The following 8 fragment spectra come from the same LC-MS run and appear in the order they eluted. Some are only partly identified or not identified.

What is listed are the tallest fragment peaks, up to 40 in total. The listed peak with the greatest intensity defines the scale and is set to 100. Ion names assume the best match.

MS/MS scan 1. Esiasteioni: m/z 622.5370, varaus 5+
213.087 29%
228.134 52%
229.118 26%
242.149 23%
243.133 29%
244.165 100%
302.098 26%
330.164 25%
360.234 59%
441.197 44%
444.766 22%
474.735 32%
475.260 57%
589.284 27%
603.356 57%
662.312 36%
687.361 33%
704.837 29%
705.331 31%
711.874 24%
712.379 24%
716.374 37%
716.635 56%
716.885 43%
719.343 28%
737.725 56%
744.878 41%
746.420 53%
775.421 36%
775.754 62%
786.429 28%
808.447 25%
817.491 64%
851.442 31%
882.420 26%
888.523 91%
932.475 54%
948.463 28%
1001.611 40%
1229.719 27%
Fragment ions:
| m/z | ion |
|---|---|
| 360.234 | y3+ |
| 475.260 | y4+ |
| 603.356 | y5+ |
| 817.491 | y7+ |
| 888.523 | y8+ |
| 444.766 | y8++ |
| 1001.611 | y9+ |
| 1229.719 | y11+ |
| 737.725 | y20+++ |
| 775.421 | y21+++ |
| 808.447 | y22+++ |
| 228.134 | b2+ |
| 330.164 | SLE internal |
| 775.754 | y21+++ M+1 |
Best candidate: NIQSLEVIGKGTHC(+57.02)NQVEVIATLKDGRK at M+1 (0.80)

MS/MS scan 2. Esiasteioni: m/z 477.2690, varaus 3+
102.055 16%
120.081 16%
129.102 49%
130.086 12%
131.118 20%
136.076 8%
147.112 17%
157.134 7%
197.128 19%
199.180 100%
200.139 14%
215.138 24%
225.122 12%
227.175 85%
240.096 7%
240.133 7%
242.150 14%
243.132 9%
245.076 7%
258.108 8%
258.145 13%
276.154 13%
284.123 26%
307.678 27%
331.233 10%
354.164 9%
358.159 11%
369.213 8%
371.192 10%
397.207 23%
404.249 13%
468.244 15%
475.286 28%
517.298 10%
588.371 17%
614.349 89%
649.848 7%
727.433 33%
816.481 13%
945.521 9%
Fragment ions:
| m/z | ion |
|---|---|
| 147.112 | y1+ |
| 276.154 | y2+ |
| 404.249 | y3+ |
| 475.286 | y4+ |
| 588.371 | y5+ |
| 816.481 | y7+ |
| 945.521 | y8+ |
| 242.150 | b2+ |
| 371.192 | b3+ |
| 129.102 | y1-H2O+ |
| 130.086 | y1-NH3+ |
| 258.145 | y2-H2O+ |
| 649.848 | y11-NH3++ |
| 225.122 | b2-NH3+ |
| 354.164 | b3-NH3+ |
| 358.159 | LED internal |
| 102.055 | imm(E) |
Best candidate: IQELEDLLAKEK at M+1 (0.90)

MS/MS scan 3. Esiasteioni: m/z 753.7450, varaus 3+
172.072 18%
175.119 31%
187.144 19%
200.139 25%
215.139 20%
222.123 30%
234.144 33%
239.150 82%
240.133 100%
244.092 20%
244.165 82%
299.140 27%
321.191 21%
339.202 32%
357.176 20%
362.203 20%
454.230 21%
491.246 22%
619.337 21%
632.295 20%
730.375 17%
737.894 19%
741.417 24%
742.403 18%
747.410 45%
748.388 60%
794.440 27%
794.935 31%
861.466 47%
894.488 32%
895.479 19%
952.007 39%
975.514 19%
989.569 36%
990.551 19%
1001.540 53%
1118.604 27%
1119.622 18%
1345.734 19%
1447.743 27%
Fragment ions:
| m/z | ion |
|---|---|
| 234.144 | y2+ |
| 362.203 | y3+ |
| 491.246 | y4+ |
| 619.337 | y5+ |
| 748.388 | y6+ |
| 861.466 | y7+ |
| 989.569 | y8+ |
| 1118.604 | y9+ |
| 1345.734 | y11+ |
| 737.894 | y12++ |
| 794.440 | y13++ |
| 894.488 | y15++ |
| 952.007 | y16++ |
| 1001.540 | y17++ |
| 730.375 | y6-H2O+ |
| 239.150 | b2-H2O+ |
| 240.133 | b2-NH3+ |
| 339.202 | b3-NH3+ |
| 454.230 | b4-NH3+ |
| 895.479 | b8-H2O+ |
| 747.410 | parent-H2O+++ |
| 244.092 | EN internal |
| 357.176 | LEN internal |
| 794.935 | y13++ M+1 |
Best candidate: QKVDSLLENLEKIEKEQSK at M+1 (0.90)

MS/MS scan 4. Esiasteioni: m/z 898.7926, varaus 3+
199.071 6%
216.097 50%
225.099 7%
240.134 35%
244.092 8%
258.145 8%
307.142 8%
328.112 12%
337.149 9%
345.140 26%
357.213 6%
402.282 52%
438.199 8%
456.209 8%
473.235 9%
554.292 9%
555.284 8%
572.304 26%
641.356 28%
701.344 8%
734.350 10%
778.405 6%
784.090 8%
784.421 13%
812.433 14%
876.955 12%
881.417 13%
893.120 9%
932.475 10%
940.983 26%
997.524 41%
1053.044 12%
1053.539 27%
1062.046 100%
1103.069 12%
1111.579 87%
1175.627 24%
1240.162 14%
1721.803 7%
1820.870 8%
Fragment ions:
| m/z | ion |
|---|---|
| 402.282 | y3+ |
| 641.356 | y10++ |
| 812.433 | y13++ |
| 876.955 | y14++ |
| 940.983 | y15++ |
| 997.524 | y16++ |
| 1062.046 | y17++ |
| 1111.579 | y18++ |
| 1175.627 | y19++ |
| 784.090 | y19+++ |
| 216.097 | b2+ |
| 345.140 | b3+ |
| 473.235 | b4+ |
| 572.304 | b5+ |
| 701.344 | b6+ |
| 932.475 | y15-NH3++ |
| 1053.044 | y17-H2O++ |
| 1103.069 | y18-NH3++ |
| 199.071 | b2-NH3+ |
| 328.112 | b3-NH3+ |
| 456.209 | b4-NH3+ |
| 554.292 | b5-H2O+ |
| 893.120 | parent-NH3+++ |
| 240.134 | EK-H2O internal |
| 244.092 | NE internal |
| 258.145 | EK internal |
| 357.213 | EKV internal |
| 784.421 | y19+++ M+1 |
| 1053.539 | y17-H2O++ M+1 |
Best candidate: TNEKVELQELNDRFANYIDKVR (0.90)

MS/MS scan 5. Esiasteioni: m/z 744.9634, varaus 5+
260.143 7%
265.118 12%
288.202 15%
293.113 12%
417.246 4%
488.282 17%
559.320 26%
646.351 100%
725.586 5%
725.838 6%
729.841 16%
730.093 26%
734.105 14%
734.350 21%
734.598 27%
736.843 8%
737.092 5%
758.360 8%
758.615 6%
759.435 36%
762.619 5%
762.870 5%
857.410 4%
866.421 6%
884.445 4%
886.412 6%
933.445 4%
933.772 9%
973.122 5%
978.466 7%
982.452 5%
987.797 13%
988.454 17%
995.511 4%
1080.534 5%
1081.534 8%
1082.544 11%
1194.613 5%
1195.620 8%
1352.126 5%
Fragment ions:
| m/z | ion |
|---|---|
| 288.202 | y2+ |
| 417.246 | y3+ |
| 488.282 | y4+ |
| 559.320 | y5+ |
| 646.351 | y6+ |
| 759.435 | y7+ |
| 260.143 | b2+ |
| 857.410 | b21+++ |
| 933.445 | b24+++ |
| 987.797 | b25+++ |
| 933.772 | b24+++ M+1 |
Best candidate: KMKDTDSEEEIREAFRVFDKDGNGYISAAELR at M+1 (0.60) / KMKDTDSEEEIREAFRVFDKDGN(+0.98)GYISAAELR (0.30)
The extra dalton could be deamidation or an isotope peak.

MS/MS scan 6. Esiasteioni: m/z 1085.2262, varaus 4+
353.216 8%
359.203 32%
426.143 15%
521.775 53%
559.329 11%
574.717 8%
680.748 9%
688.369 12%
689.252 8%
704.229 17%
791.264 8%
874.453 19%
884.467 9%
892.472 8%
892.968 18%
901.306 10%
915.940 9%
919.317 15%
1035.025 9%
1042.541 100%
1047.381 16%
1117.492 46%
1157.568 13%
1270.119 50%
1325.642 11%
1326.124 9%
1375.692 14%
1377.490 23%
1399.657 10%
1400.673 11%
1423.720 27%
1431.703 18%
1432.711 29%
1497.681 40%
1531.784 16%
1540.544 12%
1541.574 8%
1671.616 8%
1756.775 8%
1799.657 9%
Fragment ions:
| m/z | ion |
|---|---|
| 559.329 | y4+ |
| 688.369 | y5+ |
| 874.453 | y6+ |
| 1042.541 | y8+ |
| 521.775 | y8++ |
| 1157.568 | y9+ |
| 884.467 | y14++ |
| 1035.025 | y16++ |
| 1270.119 | y20++ |
| 1399.657 | y22++ |
| 426.143 | b3+ |
| 704.229 | b5+ |
| 791.264 | b6+ |
| 919.317 | b7+ |
| 1047.381 | b8+ |
| 574.717 | b9++ |
| 1377.490 | b11+ |
| 689.252 | b11++ |
| 1540.544 | b12+ |
| 1671.616 | b13+ |
| 1799.657 | b14+ |
| 1325.642 | y21-NH3++ |
| 901.306 | b7-H2O+ |
| 680.748 | b11-NH3++ |
Best candidate: (+42.01)-MDHYDSQQTNDYMQPEEDWDRDLLLDPAWEKQQR (0.99)

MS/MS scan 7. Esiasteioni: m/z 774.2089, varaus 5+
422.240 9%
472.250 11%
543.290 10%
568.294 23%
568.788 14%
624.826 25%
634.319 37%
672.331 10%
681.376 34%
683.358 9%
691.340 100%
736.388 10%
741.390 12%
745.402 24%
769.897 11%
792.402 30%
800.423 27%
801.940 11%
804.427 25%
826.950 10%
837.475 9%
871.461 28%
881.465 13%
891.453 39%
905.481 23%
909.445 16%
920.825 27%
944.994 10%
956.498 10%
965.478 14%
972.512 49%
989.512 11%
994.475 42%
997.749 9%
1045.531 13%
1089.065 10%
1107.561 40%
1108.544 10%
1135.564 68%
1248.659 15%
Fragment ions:
| m/z | ion |
|---|---|
| 472.250 | y5+ |
| 543.290 | y6+ |
| 672.331 | y7+ |
| 800.423 | y8+ |
| 871.461 | y9+ |
| 972.512 | y10+ |
| 1135.564 | y11+ |
| 568.294 | y11++ |
| 1248.659 | y12+ |
| 624.826 | y12++ |
| 681.376 | y13++ |
| 745.402 | y14++ |
| 801.940 | y15++ |
| 837.475 | y16++ |
| 920.825 | y26+++ |
| 792.402 | b7+ |
| 994.475 | b9+ |
| 1107.561 | b10+ |
| 989.512 | b18++ |
| 736.388 | y14-H2O++ |
| 944.994 | b17-H2O++ |
| 1045.531 | b19-NH3++ |
| 1089.065 | b20-NH3++ |
Best candidate: TLSHPQQMALLDQTKTLAESALQLLYTAKEAGGNPK (0.90)

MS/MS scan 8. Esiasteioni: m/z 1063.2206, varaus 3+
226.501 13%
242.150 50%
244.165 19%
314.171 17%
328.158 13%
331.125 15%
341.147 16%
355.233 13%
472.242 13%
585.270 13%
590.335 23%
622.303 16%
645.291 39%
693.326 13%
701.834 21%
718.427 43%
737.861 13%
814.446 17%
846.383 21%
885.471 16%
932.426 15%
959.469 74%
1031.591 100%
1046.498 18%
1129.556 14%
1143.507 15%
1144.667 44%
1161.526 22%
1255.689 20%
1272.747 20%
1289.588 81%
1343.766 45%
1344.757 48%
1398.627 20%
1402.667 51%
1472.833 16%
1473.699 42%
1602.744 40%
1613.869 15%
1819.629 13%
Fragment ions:
| m/z | ion |
|---|---|
| 590.335 | y5+ |
| 718.427 | y6+ |
| 1031.591 | y9+ |
| 1144.667 | y10+ |
| 1272.747 | y11+ |
| 1343.766 | y12+ |
| 846.383 | b8+ |
| 959.469 | b9+ |
| 1046.498 | b10+ |
| 1161.526 | b11+ |
| 1289.588 | b12+ |
| 645.291 | b12++ |
| 1402.667 | b13+ |
| 701.834 | b13++ |
| 1473.699 | b14+ |
| 1602.744 | b15+ |
| 1255.689 | y11-NH3+ |
| 1143.507 | b11-H2O+ |
| 693.326 | b13-NH3++ |
| 242.150 | QI internal |
| 314.171 | IAE internal |
| 331.125 | SDQ internal |
Best candidate: KLEGDSTDLSDQIAELQAQIAELKMQLAK at M+1 (0.80) / KLEGDSTDLSDQIAELQ(+0.98)AQIAELKMQLAK (0.05)
The extra dalton could be deamidation or an isotope peak.

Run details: The sample under study is from Homo sapiens. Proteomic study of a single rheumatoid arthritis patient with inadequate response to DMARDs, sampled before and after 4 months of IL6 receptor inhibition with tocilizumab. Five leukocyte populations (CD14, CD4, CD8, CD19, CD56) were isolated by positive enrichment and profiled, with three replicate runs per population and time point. Conditions of this sample: clinical group: rheumatoid arthritis; material: CD8+ T cells; method: LC-MS/MS Q Exactive. Enzyme: trypsin. The method of fragmentation was HCD.